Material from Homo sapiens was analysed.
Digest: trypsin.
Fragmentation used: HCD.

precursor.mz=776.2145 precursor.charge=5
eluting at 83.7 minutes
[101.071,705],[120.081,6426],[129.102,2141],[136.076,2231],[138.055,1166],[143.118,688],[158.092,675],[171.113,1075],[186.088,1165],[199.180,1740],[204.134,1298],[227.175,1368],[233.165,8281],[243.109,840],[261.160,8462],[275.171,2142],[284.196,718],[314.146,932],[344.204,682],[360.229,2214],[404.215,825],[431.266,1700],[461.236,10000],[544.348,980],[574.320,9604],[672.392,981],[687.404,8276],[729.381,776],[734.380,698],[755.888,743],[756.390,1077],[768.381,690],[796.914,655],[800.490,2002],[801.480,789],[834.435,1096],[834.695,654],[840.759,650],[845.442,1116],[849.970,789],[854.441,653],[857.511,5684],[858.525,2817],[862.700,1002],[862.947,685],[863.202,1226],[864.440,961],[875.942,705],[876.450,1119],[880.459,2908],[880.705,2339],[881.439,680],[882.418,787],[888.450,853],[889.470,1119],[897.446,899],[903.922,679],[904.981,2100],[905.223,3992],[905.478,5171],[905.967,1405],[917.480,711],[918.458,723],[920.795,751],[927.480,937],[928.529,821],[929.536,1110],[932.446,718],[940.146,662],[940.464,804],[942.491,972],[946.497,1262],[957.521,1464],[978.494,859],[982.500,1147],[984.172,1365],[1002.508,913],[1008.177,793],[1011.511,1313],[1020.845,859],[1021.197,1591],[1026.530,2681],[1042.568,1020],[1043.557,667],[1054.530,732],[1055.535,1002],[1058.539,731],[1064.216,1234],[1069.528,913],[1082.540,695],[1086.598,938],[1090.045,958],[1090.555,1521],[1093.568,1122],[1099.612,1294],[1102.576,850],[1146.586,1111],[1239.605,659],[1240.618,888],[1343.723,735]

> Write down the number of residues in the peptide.
Residues: 38.

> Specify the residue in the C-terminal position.
K, lysine.

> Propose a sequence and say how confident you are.
  LFVALQGC(+57.02)M(+15.99)DKGKELSGLGSALKNPFGNAGLLLGEAGK 99%

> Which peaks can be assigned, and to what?
  101.07 immonium Q
  120.08 immonium F
  129.10 y(1)-18
  143.12 VA-28 internal
  158.09 QG-28 internal
  171.11 VA internal
  186.09 QG internal
  199.18 LL-28 internal
  204.13 y(2)
  227.18 LL internal
  233.17 a(2)
  243.11 GNA internal
  261.16 b(2)
  275.17 y(3)
  284.20 VAL internal
  344.20 y(7)(2+)
  360.23 b(3)
  404.22 y(4)
  431.27 b(4)
  461.24 y(5)
  544.35 b(5)
  574.32 y(6)
  687.40 y(7)
  729.38 y(15)(2+)
  800.49 y(8)
  845.44 b(24)(3+)
  849.97 y(17)(2+)
  857.51 y(9)
  888.45 b(16)-18(2+)
  889.47 b(8)
  897.45 b(16)(2+)
  957.52 y(20)(2+)
  982.50 b(18)(2+)
  1002.51 b(19)-17(2+)
  1026.53 b(30)(3+)
  1042.57 y(22)(2+)
  1054.53 b(20)(2+)
  1064.22 b(31)(3+)
  1090.05 b(21)(2+)
  1090.56 b(21)(2+) isotope
  1099.61 y(12)
  1146.59 b(22)(2+)
  1343.72 y(14)

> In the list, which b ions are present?
b2, b3, b4, b5, b8, b16, b18, b20, b21, b22, b24, b30 and b31.

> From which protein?
Very long-chain specific acyl-CoA dehydrogenase, mitochondrial (ACADVL, P49748), residues 470 to 507.

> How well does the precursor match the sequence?
Referenced to the computed m/z of 776.2128, the error is +2.2 ppm.

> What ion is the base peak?
At m/z 461.236 the ion is y(5), which denotes the last 5 residues (GEAGK), charge 1+.